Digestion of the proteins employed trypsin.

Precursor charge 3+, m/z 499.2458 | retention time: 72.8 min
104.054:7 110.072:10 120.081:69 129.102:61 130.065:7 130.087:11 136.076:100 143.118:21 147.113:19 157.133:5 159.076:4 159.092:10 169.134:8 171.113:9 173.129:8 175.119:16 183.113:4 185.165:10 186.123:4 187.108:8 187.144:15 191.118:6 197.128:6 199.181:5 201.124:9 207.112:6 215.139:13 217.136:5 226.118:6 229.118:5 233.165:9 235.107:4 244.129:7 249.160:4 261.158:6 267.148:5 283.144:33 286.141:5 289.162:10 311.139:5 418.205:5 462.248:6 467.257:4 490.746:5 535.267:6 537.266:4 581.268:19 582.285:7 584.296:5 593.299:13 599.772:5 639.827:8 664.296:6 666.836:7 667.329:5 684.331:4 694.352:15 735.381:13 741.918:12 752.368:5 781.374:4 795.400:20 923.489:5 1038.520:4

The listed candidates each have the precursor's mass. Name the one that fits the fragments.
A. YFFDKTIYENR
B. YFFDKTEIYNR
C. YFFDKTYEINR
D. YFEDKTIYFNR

A. Count the b and y ions that match: 12 for A, 10 for B, 10 for C and 5 for D.

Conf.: almost certain, 99%
Interpreted peaks: 120.081 -> immonium F; 136.076 -> immonium Y; 175.119 -> y1; 187.144 -> internal TI-CO; 197.128 -> internal TI-H2O; 215.139 -> internal TI; 244.129 -> internal DK; 283.144 -> a2; 289.162 -> y2; 311.139 -> b2; 418.205 -> y3; 462.248 -> y7^2+; 581.268 -> y4; 584.296 -> y9-H2O^2+; 593.299 -> y9^2+; 666.836 -> y10^2+; 694.352 -> y5; 795.400 -> y6; 923.489 -> y7; 1038.520 -> y8